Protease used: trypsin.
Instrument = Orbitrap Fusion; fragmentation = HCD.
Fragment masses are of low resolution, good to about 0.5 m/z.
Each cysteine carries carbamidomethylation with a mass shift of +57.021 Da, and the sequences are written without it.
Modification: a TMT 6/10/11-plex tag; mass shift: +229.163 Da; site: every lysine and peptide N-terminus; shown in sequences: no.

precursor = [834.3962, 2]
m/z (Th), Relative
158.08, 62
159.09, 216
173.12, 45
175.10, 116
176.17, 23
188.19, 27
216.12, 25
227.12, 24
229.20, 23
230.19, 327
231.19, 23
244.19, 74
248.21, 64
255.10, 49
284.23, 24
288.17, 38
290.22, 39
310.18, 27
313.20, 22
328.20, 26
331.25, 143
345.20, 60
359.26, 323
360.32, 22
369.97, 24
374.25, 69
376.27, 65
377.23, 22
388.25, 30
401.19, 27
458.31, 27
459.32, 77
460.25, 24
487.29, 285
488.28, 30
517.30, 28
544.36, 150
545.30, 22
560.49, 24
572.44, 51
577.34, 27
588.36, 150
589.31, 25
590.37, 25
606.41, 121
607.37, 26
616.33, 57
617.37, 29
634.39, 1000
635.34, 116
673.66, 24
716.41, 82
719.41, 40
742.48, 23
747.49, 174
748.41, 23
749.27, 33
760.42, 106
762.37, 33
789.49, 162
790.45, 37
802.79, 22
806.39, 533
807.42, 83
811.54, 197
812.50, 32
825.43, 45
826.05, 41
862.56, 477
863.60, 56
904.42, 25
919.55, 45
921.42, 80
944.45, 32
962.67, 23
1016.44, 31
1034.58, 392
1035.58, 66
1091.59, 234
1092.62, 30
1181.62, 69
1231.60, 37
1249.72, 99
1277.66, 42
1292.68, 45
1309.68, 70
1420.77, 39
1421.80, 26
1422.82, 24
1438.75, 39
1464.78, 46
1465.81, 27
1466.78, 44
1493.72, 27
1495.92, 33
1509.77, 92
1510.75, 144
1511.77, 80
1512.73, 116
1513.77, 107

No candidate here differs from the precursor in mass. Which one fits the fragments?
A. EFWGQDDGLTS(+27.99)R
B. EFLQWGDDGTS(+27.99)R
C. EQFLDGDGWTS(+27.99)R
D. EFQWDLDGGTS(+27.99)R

Answer: C
Matched b and y ions per candidate: 10 for A, 8 for B, 19 for C and 10 for D.

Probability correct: 0.85
Alternatives: EQFLDGDGWT(+27.99)SR - 0.05
Peak identities (best match): y1 +R at 175.10, y2 +S(+27.99) at 290.22, y4 +WT at 577.34, y7 +GDG at 806.39, y8 +D at 921.42, y10 +FL at 1181.62, y11 +Q at 1309.68, b1 +E at 359.26, b2 +Q at 487.29, b4 +FL at 747.49, b5 +D at 862.56, b6 +G at 919.55, b8 +DG at 1091.59, b9 +W at 1277.66, b11 +TS(+27.99) at 1493.72, y3-NH3 at 374.25, y8-NH3 at 904.42, y11-NH3 at 1292.68, a1 at 331.25, a2 at 459.32, a3 at 606.41, a4 at 719.41, a9 at 1249.72, y5 or b3 at 634.39, y9 or b7 at 1034.58, precursor-H2O 2+ at 825.43, W immonium at 159.09, b1 iso1 at 360.32, b2 iso1 at 488.28, b4 iso1 at 748.41, y7 iso1 at 807.42, b5 iso1 at 863.60, b8 iso1 at 1092.62